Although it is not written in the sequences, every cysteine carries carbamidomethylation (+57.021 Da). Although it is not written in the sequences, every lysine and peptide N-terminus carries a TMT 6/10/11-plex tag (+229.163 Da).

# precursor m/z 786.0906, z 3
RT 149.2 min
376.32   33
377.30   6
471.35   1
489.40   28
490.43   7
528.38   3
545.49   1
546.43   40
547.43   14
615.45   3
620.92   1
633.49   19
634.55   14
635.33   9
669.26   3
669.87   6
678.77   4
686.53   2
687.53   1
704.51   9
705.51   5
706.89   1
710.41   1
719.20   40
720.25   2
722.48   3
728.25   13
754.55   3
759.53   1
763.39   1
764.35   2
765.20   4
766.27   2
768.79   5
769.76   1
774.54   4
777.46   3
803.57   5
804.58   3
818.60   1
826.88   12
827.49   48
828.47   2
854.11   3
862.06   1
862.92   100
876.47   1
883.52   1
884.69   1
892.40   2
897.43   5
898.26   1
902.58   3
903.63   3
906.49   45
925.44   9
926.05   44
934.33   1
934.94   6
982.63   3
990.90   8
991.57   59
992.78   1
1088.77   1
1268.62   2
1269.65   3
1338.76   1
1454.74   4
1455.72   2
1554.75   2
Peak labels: {"376.32": "y(1) +K", "489.40": "y(2) +L", "546.43": "y(3) +G", "633.49": "y(4) +S", "704.51": "y(5) +A", "803.57": "y(6) +V", "902.58": "y(7) +V", "1088.77": "y(9) +SV", "876.47": "b(6)", "1268.62": "b(9) +DNY", "1454.74": "b(11) +SV", "728.25": "b(11)^2+", "777.46": "b(12)^2+ +V", "826.88": "b(13)^2+ +V", "862.92": "b(14)^2+ +A", "528.38": "y(3)-H2O", "615.45": "y(4)-H2O", "686.53": "y(5)-H2O", "669.26": "b(10)-H2O^2+", "719.20": "b(11)-H2O^2+", "925.44": "b(16)-H2O^2+", "377.30": "y(1) M+1", "490.43": "y(2) M+1", "547.43": "y(3) M+1", "705.51": "y(5) M+1", "1455.72": "b(11) M+1"}
Matches:
  AENGFQDNYSVVVASGLK [99%]
Modified residues: only the fixed ones; Formula: C99[13C]8H168N24[15N]2O33; Error: +1.0 ppm; Intensity explained: 54%; Backbone bonds with an ion: 9 of 17; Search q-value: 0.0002; Protein: Dual E2 ubiquitin-conjugating enzyme/E3 ubiquitin-protein ligase BIRC6 (BIRC6, Q9NR09); Position in protein: 3904-3921; Taxon: Homo sapiens; Order not fixed by the main ion series: A1-Q6, D7-Y9, S10-V11

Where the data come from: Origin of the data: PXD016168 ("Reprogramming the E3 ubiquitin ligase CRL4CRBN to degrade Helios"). Origin (species): Homo sapiens. The sample: run type: fraction series; strain: Jurkat; material: cells; health: T-cell acute lymphoblastic leukemia cell line; time: 4 hours; tmt channels: vehicle (DMSO) x3, ALV1 1 µM, ALV2 1 µM; fraction: 24. Proteins were proteolysed with trypsin. Data were collected with CID fragmentation on Orbitrap Fusion Lumos. Fragments were measured at unit resolution, so match them within 0.5 m/z.